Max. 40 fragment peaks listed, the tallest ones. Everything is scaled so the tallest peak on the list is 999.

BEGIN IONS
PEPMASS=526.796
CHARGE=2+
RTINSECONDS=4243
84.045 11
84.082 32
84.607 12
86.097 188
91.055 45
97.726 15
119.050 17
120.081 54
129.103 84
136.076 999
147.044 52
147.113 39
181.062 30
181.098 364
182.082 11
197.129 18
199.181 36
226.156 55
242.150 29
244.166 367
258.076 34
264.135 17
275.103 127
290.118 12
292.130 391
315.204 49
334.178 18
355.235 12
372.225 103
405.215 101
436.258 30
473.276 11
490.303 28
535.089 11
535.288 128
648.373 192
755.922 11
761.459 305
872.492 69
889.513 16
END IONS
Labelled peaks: 147.113 is y1 +K, 244.166 is y2 +P, 315.204 is y3 +A, 372.225 is y4 +G, 535.288 is y5 +Y, 648.373 is y6 +L, 761.459 is y7 +I, 889.513 is y8 +Q, 292.130 is b2 +YQ, 405.215 is b3 +I, 129.103 is y1-H2O, 226.156 is y2-H2O, 872.492 is y8-NH3, 275.103 is b2-NH3, 264.135 is a2, 242.150 is internal QI, 334.178 is internal LYG, 355.235 is internal QIL, 84.045 is Imm-Q-NH3, 84.082 is Imm-K-NH3, 86.097 is Imm-L/I, 136.076 is Imm-Y
Possible peptides:
1) YQILYGAPK (0.99)
PTMs: none | Cleavages seen: 8 of 8 | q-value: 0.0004 | Specificity: one end was not made by the enzyme | Order not shown by the fragments: none

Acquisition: The origin of the sample is Nematostella vectensis. Experimental condition: material: whole polyps (3 females pooled); strain: North Carolina population; treatment: control (20 °C, normal conditions). Proteolysis was carried out with trypsin. Mass spectrometer: Q Exactive. Fragmentation method: HCD.